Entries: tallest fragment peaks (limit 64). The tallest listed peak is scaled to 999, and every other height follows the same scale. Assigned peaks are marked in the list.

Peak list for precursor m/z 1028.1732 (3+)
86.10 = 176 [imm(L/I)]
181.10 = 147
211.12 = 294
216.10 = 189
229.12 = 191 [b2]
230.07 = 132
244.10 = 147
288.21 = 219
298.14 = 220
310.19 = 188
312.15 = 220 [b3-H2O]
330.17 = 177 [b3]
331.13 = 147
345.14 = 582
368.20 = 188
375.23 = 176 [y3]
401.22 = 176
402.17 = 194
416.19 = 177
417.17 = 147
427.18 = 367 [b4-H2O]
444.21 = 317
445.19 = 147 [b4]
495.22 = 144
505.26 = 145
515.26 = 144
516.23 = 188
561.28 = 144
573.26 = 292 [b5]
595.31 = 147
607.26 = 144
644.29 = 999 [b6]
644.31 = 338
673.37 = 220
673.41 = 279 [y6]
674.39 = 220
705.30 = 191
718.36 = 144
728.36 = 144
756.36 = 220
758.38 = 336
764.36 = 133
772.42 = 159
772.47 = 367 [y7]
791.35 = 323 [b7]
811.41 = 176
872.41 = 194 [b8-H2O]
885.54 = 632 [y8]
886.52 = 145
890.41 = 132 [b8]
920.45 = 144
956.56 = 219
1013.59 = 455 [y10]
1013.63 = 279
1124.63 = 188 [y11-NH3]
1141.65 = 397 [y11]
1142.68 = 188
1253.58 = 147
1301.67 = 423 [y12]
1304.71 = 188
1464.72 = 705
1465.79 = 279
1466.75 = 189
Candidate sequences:
1) [+42.0106]-SVTDQAFVTLATNDIYC[+57.0215]QGALVLGQSLR, fairly high, 90%
Mods: acetylation on the N-terminus and carbamidomethylation on C17
Explained intensity: 40%
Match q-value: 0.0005
Protein match: Isoform Beta of Glycogenin-2 (GYG2, O15488-2)
Order not fixed by the main ion series: S1-V2, T9-Y16, G19-A20, L23-Q25, S26-R28

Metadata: The sample comes from Homo sapiens. Digestion: trypsin. The mass spectrometer used for acquisition was TripleTOF 5600.